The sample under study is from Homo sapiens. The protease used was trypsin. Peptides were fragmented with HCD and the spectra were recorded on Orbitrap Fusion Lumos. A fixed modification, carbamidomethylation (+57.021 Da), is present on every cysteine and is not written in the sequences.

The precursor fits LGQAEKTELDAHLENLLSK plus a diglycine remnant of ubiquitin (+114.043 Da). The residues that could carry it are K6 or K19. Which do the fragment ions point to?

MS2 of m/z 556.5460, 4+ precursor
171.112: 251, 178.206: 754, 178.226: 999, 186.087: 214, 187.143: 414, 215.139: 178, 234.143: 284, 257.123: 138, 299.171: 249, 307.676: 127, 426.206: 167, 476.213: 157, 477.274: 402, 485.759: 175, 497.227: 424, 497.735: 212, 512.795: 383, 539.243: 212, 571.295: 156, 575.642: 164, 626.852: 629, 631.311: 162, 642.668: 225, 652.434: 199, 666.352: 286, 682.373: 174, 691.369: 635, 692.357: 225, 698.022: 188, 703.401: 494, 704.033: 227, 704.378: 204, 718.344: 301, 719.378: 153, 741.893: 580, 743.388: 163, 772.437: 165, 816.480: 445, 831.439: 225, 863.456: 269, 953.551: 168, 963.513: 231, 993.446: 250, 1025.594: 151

The modification is on K6: LGQAEK[+114.0429]TELDAHLENLLSK. On the basis of y11^2+ at 626.852, y12^2+ at 691.369 and y13^2+ at 741.893, the site that fits is K6, not K19.

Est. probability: 99%
Fragment ions: [(171.112, "b2"), (234.143, "y2"), (257.123, "internal-GQA"), (299.171, "b3"), (477.274, "y8^2+"), (512.795, "y9^2+"), (575.642, "y14^3+"), (626.852, "y11^2+"), (682.373, "y12-H2O^2+"), (691.369, "y12^2+"), (703.401, "y6"), (704.033, "y18^3+"), (741.893, "y13^2+"), (816.480, "y7"), (953.551, "y8")]